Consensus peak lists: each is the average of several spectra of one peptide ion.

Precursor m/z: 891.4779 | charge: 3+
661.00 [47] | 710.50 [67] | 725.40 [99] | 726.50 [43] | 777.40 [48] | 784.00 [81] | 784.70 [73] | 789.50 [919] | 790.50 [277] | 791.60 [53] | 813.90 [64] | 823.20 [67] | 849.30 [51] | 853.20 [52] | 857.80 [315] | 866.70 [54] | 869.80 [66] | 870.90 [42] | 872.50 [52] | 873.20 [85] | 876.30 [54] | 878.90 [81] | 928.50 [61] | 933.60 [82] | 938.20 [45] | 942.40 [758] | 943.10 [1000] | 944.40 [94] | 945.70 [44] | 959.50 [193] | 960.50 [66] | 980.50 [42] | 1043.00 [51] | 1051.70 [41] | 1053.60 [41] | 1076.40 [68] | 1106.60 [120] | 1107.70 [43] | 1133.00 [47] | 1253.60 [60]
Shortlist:
- KKELLLDMFSDVFFGIPAVLM[+15.9949]SR | 0.90
PTMs: oxidation on M21; Molecular formula: C124H198N28O33S2
Peak labels: {"b12++": 710.50, "b6 or y13-H2O++": 725.40, "b13++": 784.00, "y7": 789.50, "y7 M+1": 790.50, "b14++": 857.80, "b16-H2O++": 933.60, "b16++": 942.40, "y9": 959.50, "y9 M+1": 960.50, "y10": 1106.60, "y10 M+1": 1107.70, "y11": 1253.60}

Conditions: Sample from Rattus norvegicus. Acquired with CID fragmentation. Fragment masses are of low resolution, good to about 0.5 m/z.